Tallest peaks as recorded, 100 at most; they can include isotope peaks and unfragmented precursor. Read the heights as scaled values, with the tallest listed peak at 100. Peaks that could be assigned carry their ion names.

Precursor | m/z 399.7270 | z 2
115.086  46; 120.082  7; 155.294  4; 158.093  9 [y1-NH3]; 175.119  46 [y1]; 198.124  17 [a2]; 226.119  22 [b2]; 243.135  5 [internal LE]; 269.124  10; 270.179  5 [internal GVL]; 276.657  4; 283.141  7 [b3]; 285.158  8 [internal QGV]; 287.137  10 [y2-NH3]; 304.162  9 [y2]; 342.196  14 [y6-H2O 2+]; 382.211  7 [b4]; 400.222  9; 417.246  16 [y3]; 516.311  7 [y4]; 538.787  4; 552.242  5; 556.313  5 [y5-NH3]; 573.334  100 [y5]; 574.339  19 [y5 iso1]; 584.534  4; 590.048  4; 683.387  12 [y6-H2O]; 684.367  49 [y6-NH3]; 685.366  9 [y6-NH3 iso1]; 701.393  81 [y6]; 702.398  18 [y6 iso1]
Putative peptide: PQGVLER
Assignment confidence: 99%
Alternative assignments: none
Mods: none; Monoisotopic mass: 797.4396 Da; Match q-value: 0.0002; Protein: Beta-galactosidase (GLB1, P16278); Protein's organism: Homo sapiens; Neutral mass: 797.439 Da

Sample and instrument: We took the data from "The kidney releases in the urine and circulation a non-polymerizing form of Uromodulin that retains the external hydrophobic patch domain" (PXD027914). The sample material stems from Homo sapiens. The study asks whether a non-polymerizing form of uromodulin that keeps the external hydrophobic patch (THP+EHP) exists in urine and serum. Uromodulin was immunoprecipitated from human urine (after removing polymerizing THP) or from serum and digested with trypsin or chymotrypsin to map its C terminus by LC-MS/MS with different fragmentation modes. Sample details: material: urine; method: Orbitrap Exploris 480, FAIMS 3 compensation voltages, 180 min gradient. Digestion was done with trypsin. Which fragmentation method? HCD.